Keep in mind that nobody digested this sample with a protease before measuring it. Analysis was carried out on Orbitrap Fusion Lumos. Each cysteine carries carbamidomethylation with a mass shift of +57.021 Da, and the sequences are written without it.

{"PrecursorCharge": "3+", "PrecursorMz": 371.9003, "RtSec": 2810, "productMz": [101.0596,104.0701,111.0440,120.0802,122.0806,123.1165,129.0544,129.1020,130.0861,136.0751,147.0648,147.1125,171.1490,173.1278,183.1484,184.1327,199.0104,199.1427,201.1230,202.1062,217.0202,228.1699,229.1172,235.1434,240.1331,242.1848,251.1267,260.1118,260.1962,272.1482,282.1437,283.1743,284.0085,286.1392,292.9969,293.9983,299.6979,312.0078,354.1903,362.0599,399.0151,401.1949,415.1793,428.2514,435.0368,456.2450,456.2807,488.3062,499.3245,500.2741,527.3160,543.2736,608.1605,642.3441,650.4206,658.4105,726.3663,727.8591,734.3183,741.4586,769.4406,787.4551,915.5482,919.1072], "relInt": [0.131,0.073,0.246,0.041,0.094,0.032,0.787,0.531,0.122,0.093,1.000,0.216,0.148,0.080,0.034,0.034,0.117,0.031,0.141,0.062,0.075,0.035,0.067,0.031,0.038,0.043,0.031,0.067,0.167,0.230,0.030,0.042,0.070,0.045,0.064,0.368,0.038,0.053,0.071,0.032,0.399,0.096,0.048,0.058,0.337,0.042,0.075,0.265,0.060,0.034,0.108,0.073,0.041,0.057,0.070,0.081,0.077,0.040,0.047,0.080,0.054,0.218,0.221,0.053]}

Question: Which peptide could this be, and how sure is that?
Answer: VVKEAVDILK
Confidence: 99%

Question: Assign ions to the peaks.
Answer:
y1: 147.1125
y2: 260.1962
y4: 488.3062
y6: 658.4105
y7: 787.4551
y8: 915.5482
b2: 199.1427
b4: 456.2807
b5: 527.3160
y1-H2O: 129.1020
y1-NH3: 130.0861
y2-H2O: 242.1848
y7-H2O: 769.4406
a2: 171.1490
a5: 499.3245
int AVD: 286.1392
int EAVD: 415.1793
int VKEA: 428.2514

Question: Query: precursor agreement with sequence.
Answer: A theoretical m/z of 371.9008 puts the error at -1.3 ppm.

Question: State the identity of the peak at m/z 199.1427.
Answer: mz=199.1427; ion=b2; description=the first 2 residues (VV), charge 1+

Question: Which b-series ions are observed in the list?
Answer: b2, b4 and b5.